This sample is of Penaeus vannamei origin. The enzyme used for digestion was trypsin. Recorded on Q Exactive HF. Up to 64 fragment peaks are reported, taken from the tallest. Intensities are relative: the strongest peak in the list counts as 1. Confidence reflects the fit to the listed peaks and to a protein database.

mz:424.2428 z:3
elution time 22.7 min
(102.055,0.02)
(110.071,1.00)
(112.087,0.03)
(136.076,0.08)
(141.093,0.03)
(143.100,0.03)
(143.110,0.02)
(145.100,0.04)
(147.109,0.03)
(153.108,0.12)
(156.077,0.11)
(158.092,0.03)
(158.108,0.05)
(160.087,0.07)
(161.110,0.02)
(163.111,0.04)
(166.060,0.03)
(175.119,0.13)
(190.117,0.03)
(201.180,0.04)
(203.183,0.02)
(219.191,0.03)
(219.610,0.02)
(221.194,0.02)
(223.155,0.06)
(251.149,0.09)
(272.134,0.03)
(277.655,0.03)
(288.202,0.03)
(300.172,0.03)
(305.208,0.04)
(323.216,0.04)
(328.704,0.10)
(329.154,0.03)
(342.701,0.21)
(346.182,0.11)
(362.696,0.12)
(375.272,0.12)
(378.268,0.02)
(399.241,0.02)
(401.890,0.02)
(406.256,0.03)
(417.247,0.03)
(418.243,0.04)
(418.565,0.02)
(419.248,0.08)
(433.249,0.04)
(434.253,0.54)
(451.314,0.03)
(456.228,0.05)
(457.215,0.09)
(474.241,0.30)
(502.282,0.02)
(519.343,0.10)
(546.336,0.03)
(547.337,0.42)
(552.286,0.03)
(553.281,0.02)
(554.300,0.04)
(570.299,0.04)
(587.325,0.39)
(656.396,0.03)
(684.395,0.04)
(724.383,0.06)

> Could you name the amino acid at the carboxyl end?
R (arginine).

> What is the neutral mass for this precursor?
1269.707 Da, the result of (m/z minus 1.00728) times 3.

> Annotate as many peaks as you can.
imm. E = 102.06; imm. H = 110.07; imm. R-NH3 = 112.09; y1-NH3 = 158.09; y1 = 175.12; int. LH-CO = 223.16; int. LH = 251.15; y2-NH3 = 272.13; y3-NH3 = 329.15; b3²⁺ = 342.70; y3 = 346.18; y6²⁺ = 362.70; b4²⁺ = 399.24; a1 = 406.26; precursor-H2O³⁺ = 418.24; precursor-NH3³⁺ = 418.57; b1 = 434.25; y4-H2O = 456.23; y4-NH3 = 457.22; y4 = 474.24; a2 = 519.34; b2 = 547.34; y5-NH3 = 570.30; y5 = 587.33; a3 = 656.40; b3 = 684.40; y6 = 724.38

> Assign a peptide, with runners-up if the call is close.
[iTRAQ8plex]-ELHLQGNR
Confidence: secure
Runners-up: -